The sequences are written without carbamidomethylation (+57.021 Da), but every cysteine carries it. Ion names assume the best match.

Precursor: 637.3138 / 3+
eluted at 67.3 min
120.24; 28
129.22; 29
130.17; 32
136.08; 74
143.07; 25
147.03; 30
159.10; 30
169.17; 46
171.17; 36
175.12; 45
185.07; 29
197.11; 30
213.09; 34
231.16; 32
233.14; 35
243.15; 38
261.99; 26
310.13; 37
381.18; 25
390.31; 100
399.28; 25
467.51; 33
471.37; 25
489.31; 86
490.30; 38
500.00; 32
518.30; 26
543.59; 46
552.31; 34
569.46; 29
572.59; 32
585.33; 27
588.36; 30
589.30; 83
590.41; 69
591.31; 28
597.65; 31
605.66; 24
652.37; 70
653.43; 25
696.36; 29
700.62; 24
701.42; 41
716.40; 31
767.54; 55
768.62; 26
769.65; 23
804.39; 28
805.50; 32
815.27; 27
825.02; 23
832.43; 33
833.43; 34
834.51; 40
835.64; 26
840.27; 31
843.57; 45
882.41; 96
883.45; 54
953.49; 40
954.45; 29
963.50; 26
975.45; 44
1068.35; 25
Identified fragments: 120.24 [imm(F)]; 136.08 [imm(Y)]; 175.12 [y1]; 213.09 [b2-H2O]; 231.16 [b2]; 310.13 [b3-H2O]; 390.31 [y3]; 399.28 [a4]; 489.31 [y4]; 490.30 [y4 iso1]; 572.59 [b11++]; 652.37 [y5]; 653.43 [y5 iso1]; 696.36 [b7]; 767.54 [y6]; 768.62 [y6 iso1]; 804.39 [b15++]; 840.27 [y15++]; 843.57 [b8]; 882.41 [y7]; 883.45 [y7 iso1]; 953.49 [y8]; 954.45 [y8 iso1]
Possible identities:
1) ETPVLGVFNADDYVSQR	99%
Modifications: none | Theoretical neutral mass: 1908.9218 Da | Precursor error: -1.1 ppm | Matched intensity: 44% | Backbone bonds with an ion: 11 of 16 | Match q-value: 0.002 | Order not fixed by the main ion series: E1-T2, P3-V7

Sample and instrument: The digesting enzyme was trypsin. Mass spectrometer: Orbitrap Fusion. Fragmentation method: HCD. Low-resolution MS/MS; allow 0.5 m/z on fragment masses.